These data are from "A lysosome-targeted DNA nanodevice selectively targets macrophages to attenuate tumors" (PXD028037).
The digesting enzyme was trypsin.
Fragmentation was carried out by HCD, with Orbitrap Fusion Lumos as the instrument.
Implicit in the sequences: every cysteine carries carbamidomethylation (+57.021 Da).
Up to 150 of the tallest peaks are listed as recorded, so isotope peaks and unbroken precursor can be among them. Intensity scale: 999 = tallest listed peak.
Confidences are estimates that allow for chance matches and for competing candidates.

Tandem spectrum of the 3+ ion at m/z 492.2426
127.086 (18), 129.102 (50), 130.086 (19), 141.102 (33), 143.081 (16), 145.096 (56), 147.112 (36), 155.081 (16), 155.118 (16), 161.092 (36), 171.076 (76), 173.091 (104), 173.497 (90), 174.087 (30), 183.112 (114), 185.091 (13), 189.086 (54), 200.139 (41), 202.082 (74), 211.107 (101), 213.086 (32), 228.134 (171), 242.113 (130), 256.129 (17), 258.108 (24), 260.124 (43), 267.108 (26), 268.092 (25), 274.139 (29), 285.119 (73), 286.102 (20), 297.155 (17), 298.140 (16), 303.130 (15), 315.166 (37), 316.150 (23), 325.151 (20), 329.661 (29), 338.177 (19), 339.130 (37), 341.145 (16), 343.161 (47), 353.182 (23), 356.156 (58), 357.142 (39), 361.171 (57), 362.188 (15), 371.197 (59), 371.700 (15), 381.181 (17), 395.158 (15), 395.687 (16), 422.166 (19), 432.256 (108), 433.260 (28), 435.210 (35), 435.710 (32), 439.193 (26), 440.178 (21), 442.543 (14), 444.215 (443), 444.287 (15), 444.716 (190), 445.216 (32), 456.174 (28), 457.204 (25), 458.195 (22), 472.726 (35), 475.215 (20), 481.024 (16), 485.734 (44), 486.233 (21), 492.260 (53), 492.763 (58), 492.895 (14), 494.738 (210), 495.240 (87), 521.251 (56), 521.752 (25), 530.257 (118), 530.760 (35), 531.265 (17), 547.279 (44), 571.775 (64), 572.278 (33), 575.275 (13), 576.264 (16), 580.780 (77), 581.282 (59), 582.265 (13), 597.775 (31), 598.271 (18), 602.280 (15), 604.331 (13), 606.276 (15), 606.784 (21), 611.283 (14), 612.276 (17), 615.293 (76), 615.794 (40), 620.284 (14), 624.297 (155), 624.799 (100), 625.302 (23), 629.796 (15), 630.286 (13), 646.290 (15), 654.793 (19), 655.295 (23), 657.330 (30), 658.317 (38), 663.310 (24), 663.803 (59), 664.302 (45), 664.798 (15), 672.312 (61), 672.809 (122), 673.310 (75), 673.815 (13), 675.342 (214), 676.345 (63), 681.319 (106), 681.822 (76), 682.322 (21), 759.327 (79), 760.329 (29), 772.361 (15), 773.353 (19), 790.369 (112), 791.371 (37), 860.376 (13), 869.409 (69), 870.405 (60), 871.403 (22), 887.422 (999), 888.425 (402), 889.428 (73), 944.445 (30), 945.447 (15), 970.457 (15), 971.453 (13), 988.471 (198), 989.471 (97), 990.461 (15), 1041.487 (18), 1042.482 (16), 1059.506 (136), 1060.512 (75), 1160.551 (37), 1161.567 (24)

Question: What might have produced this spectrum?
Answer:
1) INSTATPDQDREK 99%

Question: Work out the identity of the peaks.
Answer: 147.112 = y1, 432.256 = y3, 547.279 = y4, 675.342 = y5, 338.177 = y5++, 790.369 = y6, 395.687 = y6++, 887.422 = y7, 444.215 = y7++, 988.471 = y8, 494.738 = y8++, 1059.506 = y9, 530.257 = y9++, 1160.551 = y10, 580.780 = y10++, 624.297 = y11++, 681.319 = y12++, 228.134 = b2, 315.166 = b3, 129.102 = y1-H2O, 130.086 = y1-NH3, 657.330 = y5-H2O, 658.317 = y5-NH3, 329.661 = y5-NH3++, 772.361 = y6-H2O, 869.409 = y7-H2O, 435.210 = y7-H2O++, 970.457 = y8-H2O, 485.734 = y8-H2O++, 1041.487 = y9-H2O, 521.251 = y9-H2O++, 571.775 = y10-H2O++, 615.293 = y11-H2O++, 672.312 = y12-H2O++, 672.809 = y12-NH3++, 211.107 = b2-NH3, 297.155 = b3-H2O, 298.140 = b3-NH3, 200.139 = a2, 145.096 = internal TA-CO, 155.081 = internal TA-H2O, 161.092 = internal ST-CO, 171.076 = internal ST-H2O, 173.091 = internal TA, 174.087 = internal NS-CO, 185.091 = internal PD-CO, 189.086 = internal ST, 202.082 = internal NS, 213.086 = internal PD, 242.113 = internal STA-H2O, 256.129 = internal TAT-H2O, 260.124 = internal STA, 274.139 = internal TAT, 285.119 = internal NST-H2O, 303.130 = internal NST, 341.145 = internal PDQ, 361.171 = internal STAT, 456.174 = internal PDQD, 612.276 = internal PDQDR, 433.260 = y3 iso1, 435.710 = y7-H2O++ iso1, 444.716 = y7++ iso1, 445.216 = y7++ iso2, 486.233 = y8-H2O++ iso1, 495.240 = y8++ iso1, 521.752 = y9-H2O++ iso1, 530.760 = y9++ iso1, 531.265 = y9++ iso2, 572.278 = y10-H2O++ iso1, 581.282 = y10++ iso1, 615.794 = y11-H2O++ iso1, 624.799 = y11++ iso1, 625.302 = y11++ iso2, 673.310 = y12-NH3++ iso1, 673.815 = y12-NH3++ iso2, 676.345 = y5 iso1, 681.822 = y12++ iso1, 682.322 = y12++ iso2, 791.371 = y6 iso1, 870.405 = y7-H2O iso1, 871.403 = y7-H2O iso2, 888.425 = y7 iso1, 889.428 = y7 iso2, 971.453 = y8-H2O iso1, 989.471 = y8 iso1, 1042.482 = y9-H2O iso1, 1060.512 = y9 iso1

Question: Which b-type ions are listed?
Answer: b2 and b3.